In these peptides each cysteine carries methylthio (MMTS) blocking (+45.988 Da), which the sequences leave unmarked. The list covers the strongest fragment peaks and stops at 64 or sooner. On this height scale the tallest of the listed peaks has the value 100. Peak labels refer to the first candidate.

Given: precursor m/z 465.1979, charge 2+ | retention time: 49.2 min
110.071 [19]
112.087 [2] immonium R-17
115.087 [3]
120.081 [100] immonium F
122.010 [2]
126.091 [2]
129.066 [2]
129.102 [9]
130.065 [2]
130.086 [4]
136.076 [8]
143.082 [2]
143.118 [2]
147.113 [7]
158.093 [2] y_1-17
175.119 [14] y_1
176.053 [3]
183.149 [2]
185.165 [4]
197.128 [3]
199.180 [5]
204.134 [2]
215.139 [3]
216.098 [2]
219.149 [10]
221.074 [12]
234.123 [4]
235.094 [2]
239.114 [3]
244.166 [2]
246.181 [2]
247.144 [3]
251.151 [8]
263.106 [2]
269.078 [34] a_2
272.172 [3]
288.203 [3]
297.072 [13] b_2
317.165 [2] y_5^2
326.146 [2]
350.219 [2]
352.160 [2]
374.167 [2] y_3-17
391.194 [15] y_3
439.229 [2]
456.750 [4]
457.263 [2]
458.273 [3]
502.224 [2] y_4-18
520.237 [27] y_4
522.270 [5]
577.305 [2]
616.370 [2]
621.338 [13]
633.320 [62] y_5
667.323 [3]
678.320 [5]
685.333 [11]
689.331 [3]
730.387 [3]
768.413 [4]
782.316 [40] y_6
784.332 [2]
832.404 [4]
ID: FCLESER [0.99]
PTMs: only the fixed ones
Calculated monoisotopic mass: 928.3783 Da
Precursor mass error: +3.2 ppm
Matched intensity: 59%
From protein: Polyadenylate-binding protein-interacting protein 1 (Paip1, A0A0G2JVP5)
Organism: Rattus norvegicus
Observed mass: 928.381 Da
Order taken from the database: S5-E6

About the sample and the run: This one is from Rattus norvegicus. Conditions of this sample: strain: BXH6 recombinant inbred; material: liver; genotype: wild type. Digestion was done with trypsin. Setup: Orbitrap Exploris 480, HCD.